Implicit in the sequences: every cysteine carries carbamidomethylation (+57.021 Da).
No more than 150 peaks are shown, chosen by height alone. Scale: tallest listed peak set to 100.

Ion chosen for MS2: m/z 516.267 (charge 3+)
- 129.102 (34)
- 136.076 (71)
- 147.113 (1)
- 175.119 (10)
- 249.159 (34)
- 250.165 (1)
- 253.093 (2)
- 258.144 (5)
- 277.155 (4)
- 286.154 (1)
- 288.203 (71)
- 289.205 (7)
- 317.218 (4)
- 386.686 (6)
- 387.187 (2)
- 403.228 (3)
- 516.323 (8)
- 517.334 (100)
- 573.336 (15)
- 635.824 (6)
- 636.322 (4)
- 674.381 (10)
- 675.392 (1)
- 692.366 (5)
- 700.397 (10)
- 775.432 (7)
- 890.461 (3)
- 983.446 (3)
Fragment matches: 175.119 (y1), 288.203 (y2), 403.228 (y3), 573.336 (y5), 674.381 (y6), 775.432 (y7), 890.461 (y8), 635.824 (y11++), 692.366 (y12++), 277.155 (b2), 386.686 (b6++), 249.159 (a2), 253.093 (internal DH), 387.187 (internal TGLD), 136.076 (imm Y), 250.165 (a2 isotope), 289.205 (y2 isotope), 636.322 (y11++ isotope)
Peptide matches:
1. YLKDHDTTGLDIR, firm
Calculated mass: 1545.7787 Da
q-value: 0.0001
Protein: Isocitrate dehydrogenase [NADP] (idh, Q88FS1)
Neutral mass: 1545.779 Da
Order taken from the database: K3-H5, G9-L10

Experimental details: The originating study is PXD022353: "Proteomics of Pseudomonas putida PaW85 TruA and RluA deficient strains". The sample was obtained from Pseudomonas putida KT2440. Proteins were proteolysed with trypsin. Acquisition instrument: LTQ Orbitrap XL.